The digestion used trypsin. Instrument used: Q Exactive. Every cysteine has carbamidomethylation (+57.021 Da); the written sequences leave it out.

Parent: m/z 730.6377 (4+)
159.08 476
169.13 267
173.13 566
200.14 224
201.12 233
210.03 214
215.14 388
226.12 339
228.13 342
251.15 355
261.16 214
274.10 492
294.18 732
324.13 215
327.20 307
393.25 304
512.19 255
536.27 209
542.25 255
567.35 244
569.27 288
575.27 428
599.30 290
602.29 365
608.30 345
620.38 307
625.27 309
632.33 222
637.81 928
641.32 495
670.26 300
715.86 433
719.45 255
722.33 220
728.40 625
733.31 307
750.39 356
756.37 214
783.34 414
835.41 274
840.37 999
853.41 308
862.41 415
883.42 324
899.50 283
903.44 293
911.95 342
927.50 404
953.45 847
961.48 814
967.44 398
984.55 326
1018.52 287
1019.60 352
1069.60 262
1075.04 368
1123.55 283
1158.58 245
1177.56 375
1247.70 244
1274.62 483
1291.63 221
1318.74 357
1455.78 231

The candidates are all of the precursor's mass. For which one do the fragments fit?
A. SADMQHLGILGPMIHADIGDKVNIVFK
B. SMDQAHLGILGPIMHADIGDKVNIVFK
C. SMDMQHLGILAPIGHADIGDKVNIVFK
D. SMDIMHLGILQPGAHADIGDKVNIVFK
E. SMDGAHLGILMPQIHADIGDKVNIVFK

Answer: A
Matched b and y ions per candidate: 17 for A, 15 for B, 10 for C, 9 for D and 9 for E.

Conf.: 99%
What each peak is:
159.08	b_2
274.10	b_3
294.18	y_2
324.13	int. HAD
327.20	int. VNI
393.25	y_3
512.19	int. DMQH
602.29	b_12-NH3++
620.38	y_5
670.26	b_6
719.45	y_6
728.40	y_13++
783.34	b_7
840.37	b_8
927.50	y_17++
953.45	b_9
1019.60	y_9
1123.55	b_11
1247.70	y_11
1318.74	y_12
1455.78	y_13